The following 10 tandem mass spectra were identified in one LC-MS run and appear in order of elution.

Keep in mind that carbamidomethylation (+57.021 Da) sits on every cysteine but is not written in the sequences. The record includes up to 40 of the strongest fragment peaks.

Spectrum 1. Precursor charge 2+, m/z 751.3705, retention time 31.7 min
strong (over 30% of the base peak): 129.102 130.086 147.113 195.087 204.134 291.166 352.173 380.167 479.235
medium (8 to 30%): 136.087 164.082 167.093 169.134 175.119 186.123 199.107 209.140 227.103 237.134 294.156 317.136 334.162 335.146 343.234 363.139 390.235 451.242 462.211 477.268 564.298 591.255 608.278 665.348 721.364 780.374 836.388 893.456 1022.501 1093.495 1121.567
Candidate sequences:
* ANGHVEIDTSSVSGK via the M+1 peak | 0.99
Elemental formula: C61H101N19O25
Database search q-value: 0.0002
Measured neutral mass: 1500.726 Da (M+1 peak)
Peak identities: {"291.17": "y3", "380.17": "b4", "129.10": "y1-H2O", "204.13": "y2", "147.11": "y1", "352.17": "a4", "130.09": "y1-NH3", "479.24": "b5", "195.09": "internal GH", "608.28": "b6", "1022.50": "y10", "451.24": "a5", "665.35": "y7", "1121.57": "y11", "167.09": "internal GH-CO", "780.37": "y8", "721.36": "b7", "893.46": "y9", "477.27": "y5", "237.13": "internal HV", "186.12": "y2-H2O", "836.39": "b8", "209.14": "internal HV-CO", "390.24": "y4", "462.21": "b5-NH3", "564.30": "y6", "363.14": "b4-NH3", "294.16": "internal GHV", "591.26": "b6-NH3", "1093.50": "b11-H2O"}

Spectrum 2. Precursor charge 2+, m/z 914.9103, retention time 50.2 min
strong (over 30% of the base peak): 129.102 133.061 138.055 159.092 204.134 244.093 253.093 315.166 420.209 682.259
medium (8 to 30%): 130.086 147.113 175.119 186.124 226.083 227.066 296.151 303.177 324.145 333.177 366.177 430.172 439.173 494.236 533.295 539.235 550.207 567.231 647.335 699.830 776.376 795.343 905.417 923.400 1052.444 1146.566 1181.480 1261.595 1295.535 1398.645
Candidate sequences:
* DQWHDLQEENLSEGK via the M+1 peak | 0.99
Elemental formula: C77H114N22O30
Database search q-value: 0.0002
Measured neutral mass: 1827.806 Da (M+1 peak)
Peak identities: {"204.13": "y2", "244.09": "b2", "420.21": "y4", "159.09": "W immonium", "129.10": "y1-H2O", "682.26": "b5", "315.17": "y3-H2O", "253.09": "internal HD", "795.34": "b6", "147.11": "y1", "333.18": "y3", "130.09": "y1-NH3", "186.12": "y2-H2O", "324.15": "internal WH", "1261.60": "y11", "439.17": "internal WHD", "923.40": "b7", "533.30": "y5", "567.23": "b4", "699.83": "y12^2", "1052.44": "b8", "647.34": "y6", "227.07": "b2-NH3", "905.42": "y8", "1295.54": "b10", "1146.57": "y10", "539.24": "a4", "1398.65": "y12", "296.15": "internal WH-CO", "1181.48": "b9", "366.18": "internal HDL", "226.08": "b2-H2O", "776.38": "y7", "430.17": "b3", "494.24": "internal HDLQ", "550.21": "b4-NH3"}

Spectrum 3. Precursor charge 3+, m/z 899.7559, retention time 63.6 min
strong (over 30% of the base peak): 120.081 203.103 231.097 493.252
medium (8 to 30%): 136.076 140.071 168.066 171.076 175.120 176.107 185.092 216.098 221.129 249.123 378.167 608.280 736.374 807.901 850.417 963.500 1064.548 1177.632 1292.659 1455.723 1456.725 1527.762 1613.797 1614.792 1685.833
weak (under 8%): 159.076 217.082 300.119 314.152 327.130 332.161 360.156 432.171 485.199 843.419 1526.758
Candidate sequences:
* TEFTTSENTASAYDLTLNKDNGFR via the M+2 peak | 0.98
Elemental formula: C115H175N31O44
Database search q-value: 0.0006
Measured neutral mass: 2696.246 Da (M+2 peak)
Peak identities: {"231.10": "b2", "203.10": "a2", "120.08": "F immonium", "493.25": "y4", "1064.55": "y9", "850.42": "y7", "1614.79": "y14 M+1", "1456.73": "y12 M+1", "249.12": "internal FT", "1177.63": "y10", "608.28": "y5", "1292.66": "y11", "963.50": "y8", "1455.72": "y12", "136.08": "Y immonium", "216.10": "internal NT", "221.13": "internal FT-CO", "378.17": "b3", "1613.80": "y14", "1527.76": "y13 M+1", "736.37": "y6", "175.12": "y1", "1526.76": "y13", "360.16": "b3-H2O", "217.08": "internal SE", "159.08": "internal AS", "432.17": "internal TSEN"}

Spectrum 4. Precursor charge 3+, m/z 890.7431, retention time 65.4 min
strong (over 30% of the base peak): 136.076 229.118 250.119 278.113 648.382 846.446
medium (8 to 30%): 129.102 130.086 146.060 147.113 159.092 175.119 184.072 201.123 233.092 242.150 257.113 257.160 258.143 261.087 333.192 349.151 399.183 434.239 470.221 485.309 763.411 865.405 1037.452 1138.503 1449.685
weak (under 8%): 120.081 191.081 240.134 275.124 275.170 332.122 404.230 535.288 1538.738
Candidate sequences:
* NYATDGSIFNHPTITGDSGGETTWK via the M+1 peak | 0.90
Elemental formula: C116H169N31O42
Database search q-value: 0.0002
Measured neutral mass: 2669.207 Da (M+1 peak)
Peak identities: {"250.12": "a2", "136.08": "Y immonium", "278.11": "b2", "201.12": "internal SI", "349.15": "b3", "1449.69": "y14", "333.19": "y2", "261.09": "b2-NH3", "159.09": "W immonium", "129.10": "y1-H2O", "147.11": "y1", "865.41": "y8", "1138.50": "y11", "258.14": "internal GSI", "130.09": "y1-NH3", "434.24": "y3", "1037.45": "y10", "120.08": "F immonium", "535.29": "y4", "332.12": "b3-NH3", "240.13": "internal GSI-H2O"}

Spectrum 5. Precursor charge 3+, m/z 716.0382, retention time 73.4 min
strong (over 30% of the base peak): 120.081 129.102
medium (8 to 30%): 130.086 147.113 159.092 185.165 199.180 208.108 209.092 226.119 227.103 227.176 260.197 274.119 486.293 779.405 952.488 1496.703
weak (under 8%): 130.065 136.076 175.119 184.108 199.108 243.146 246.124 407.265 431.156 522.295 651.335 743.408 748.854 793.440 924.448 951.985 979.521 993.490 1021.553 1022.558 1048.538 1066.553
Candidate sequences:
* KNPEARPIDSISWEDFIK via the M+1 peak | 0.99
Elemental formula: C97H149N25O30
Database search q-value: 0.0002
Measured neutral mass: 2145.093 Da (M+1 peak)
Peak identities: {"129.10": "y1-H2O", "120.08": "F immonium", "147.11": "y1", "130.09": "y1-NH3", "159.09": "W immonium", "226.12": "b2-NH3", "260.20": "y2", "952.49": "y16^2 M+1", "243.15": "b2", "407.27": "y3", "951.99": "y16^2", "522.30": "y4", "793.44": "b7", "1022.56": "b9 M+1", "924.45": "y7", "1021.55": "b9", "431.16": "internal WED", "651.34": "y5"}

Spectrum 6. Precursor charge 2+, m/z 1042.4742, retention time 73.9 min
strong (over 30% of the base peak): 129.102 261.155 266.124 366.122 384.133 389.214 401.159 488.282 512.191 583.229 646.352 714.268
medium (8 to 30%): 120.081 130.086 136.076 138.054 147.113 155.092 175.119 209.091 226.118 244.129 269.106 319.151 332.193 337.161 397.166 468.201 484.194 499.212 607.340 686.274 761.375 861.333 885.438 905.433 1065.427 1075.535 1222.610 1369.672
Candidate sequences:
* DMHQAMFFGLGSDGTVGANK via the M+1 peak | 0.99
Elemental formula: C89H135N25O29S2
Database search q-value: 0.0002
Measured neutral mass: 2082.934 Da (M+1 peak)
Peak identities: {"384.13": "b3", "583.23": "b5", "512.19": "b4", "389.21": "y4", "129.10": "y1-H2O", "266.12": "internal HQ", "366.12": "b3-H2O", "261.16": "y2", "646.35": "y7", "714.27": "b6", "488.28": "y5", "905.43": "y10", "1075.54": "y12", "147.11": "y1", "244.13": "y2-NH3", "861.33": "b7", "332.19": "y3", "269.11": "internal MH", "468.20": "internal MHQA", "120.08": "F immonium", "1222.61": "y13", "1065.43": "b9", "130.09": "y1-NH3", "761.38": "y8", "337.16": "internal HQA", "1369.67": "y14", "397.17": "internal MHQ", "484.19": "a4", "686.27": "a6"}

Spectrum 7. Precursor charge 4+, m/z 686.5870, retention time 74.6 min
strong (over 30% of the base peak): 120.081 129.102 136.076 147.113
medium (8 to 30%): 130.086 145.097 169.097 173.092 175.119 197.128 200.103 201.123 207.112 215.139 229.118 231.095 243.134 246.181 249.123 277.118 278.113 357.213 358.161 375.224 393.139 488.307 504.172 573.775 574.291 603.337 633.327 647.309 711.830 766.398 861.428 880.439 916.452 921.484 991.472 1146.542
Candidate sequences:
* TKDSSHFLTEFELAQQNYDIEVK via the M+1 peak | 0.98
Elemental formula: C122H184N30O42
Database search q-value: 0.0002
Measured neutral mass: 2742.319 Da (M+1 peak)
Peak identities: {"120.08": "F immonium", "136.08": "Y immonium", "129.10": "y1-H2O", "147.11": "y1", "246.18": "y2", "573.78": "b10^2", "130.09": "y1-NH3", "711.83": "b12^2", "277.12": "internal EF", "880.44": "y7", "357.21": "y3-H2O", "647.31": "b11^2", "488.31": "y4", "603.34": "y5", "201.12": "internal DI-CO", "766.40": "y6", "243.13": "internal EL", "278.11": "internal NY", "1146.54": "b10", "173.09": "b3^2", "229.12": "internal DI", "375.22": "y3", "991.47": "y8-NH3", "200.10": "internal AQ", "197.13": "internal LT-H2O", "215.14": "internal LT", "249.12": "internal EF-CO", "393.14": "internal NYD", "358.16": "internal DIE", "916.45": "b8"}

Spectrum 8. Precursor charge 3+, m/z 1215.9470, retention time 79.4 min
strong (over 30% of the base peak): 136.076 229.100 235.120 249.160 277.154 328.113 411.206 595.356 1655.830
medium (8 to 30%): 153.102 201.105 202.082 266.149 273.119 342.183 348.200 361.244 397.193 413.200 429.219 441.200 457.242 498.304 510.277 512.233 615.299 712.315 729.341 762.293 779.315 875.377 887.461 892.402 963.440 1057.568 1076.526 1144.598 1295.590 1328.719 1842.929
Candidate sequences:
* IYANDSDLLAISNAPMLSVPDDIASGIYEPHITK via the M+2 peak | 0.85
Elemental formula: C162H255N39O54S
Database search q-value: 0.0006
Measured neutral mass: 3644.819 Da (M+2 peak)
Peak identities: {"595.36": "y5", "1655.83": "y15", "328.11": "internal PDD", "249.16": "a2", "235.12": "internal PH", "229.10": "internal PM", "136.08": "Y immonium", "277.15": "b2", "342.18": "internal PML", "201.11": "internal PM-CO", "887.46": "y7", "1144.60": "y10", "348.20": "internal PHI", "441.20": "internal PDDI", "892.40": "b8", "429.22": "internal PMLS", "1076.53": "b10", "779.32": "b7", "1057.57": "y9", "361.24": "y3", "273.12": "internal SNA", "202.08": "internal SN", "498.30": "y4", "512.23": "internal PDDIA", "1328.72": "y12", "875.38": "b8-NH3", "762.29": "b7-NH3"}

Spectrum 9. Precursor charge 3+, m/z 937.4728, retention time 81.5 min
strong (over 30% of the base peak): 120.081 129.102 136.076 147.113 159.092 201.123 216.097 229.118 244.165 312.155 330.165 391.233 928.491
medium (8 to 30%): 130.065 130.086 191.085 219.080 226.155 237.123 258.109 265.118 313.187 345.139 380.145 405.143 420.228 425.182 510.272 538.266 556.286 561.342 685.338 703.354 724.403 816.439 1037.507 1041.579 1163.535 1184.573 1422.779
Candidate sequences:
* DLTYDPSKGWFLSQEIGFYGLFPK via the M+2 peak | 0.90
Elemental formula: C136H190N28O37
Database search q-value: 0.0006
Measured neutral mass: 2809.397 Da (M+2 peak)
Peak identities: {"244.17": "y2", "201.12": "a2", "120.08": "F immonium", "136.08": "Y immonium", "229.12": "b2", "129.10": "y1-H2O", "391.23": "y3", "928.49": "y8", "147.11": "y1", "312.16": "b3-H2O", "330.17": "b3", "216.10": "internal SQ", "159.09": "W immonium", "313.19": "internal PSK", "380.15": "internal TYD", "703.35": "internal PSKGWF", "237.12": "internal TY-CO", "345.14": "internal SQE", "226.16": "y2-H2O", "724.40": "y6", "1041.58": "y9", "561.34": "y5", "130.09": "y1-NH3", "258.11": "internal QE", "425.18": "internal GFYG", "265.12": "internal TY", "1163.54": "b10", "556.29": "internal PSKGW"}

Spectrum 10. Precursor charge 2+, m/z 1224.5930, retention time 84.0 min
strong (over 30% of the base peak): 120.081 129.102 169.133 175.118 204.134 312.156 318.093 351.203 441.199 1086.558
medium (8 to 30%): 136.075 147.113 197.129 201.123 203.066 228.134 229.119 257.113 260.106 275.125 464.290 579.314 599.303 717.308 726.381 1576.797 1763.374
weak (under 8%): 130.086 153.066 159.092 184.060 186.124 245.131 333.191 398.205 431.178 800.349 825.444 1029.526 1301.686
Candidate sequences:
* SDDLPVDEFETLGGFVFDLFGK via the M+1 peak | 0.99
Elemental formula: C114H163N23O37
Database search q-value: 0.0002
Measured neutral mass: 2447.171 Da (M+1 peak)
Peak identities: {"318.09": "b3", "312.16": "internal PVD", "169.13": "internal PV-CO", "351.20": "y3", "120.08": "F immonium", "204.13": "y2", "1086.56": "y10", "129.10": "y1-H2O", "441.20": "internal DDLP", "203.07": "b2", "197.13": "internal PV", "147.11": "y1", "464.29": "y4", "726.38": "y6", "229.12": "internal DL", "579.31": "y5", "717.31": "internal PVDEFE", "1576.80": "y14", "201.12": "internal DL-CO", "228.13": "internal LGG", "431.18": "b4", "333.19": "y3-H2O", "130.09": "y1-NH3", "825.44": "y7", "1029.53": "y9", "186.12": "y2-H2O"}

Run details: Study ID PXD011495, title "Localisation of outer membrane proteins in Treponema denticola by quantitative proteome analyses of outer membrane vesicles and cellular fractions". Biological source: Treponema denticola ATCC 35405. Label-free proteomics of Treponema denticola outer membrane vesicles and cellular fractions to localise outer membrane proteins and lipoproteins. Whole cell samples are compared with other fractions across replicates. Conditions of this sample: strain: ATCC 35405. Digested with trypsin. Spectra were acquired on Q Exactive.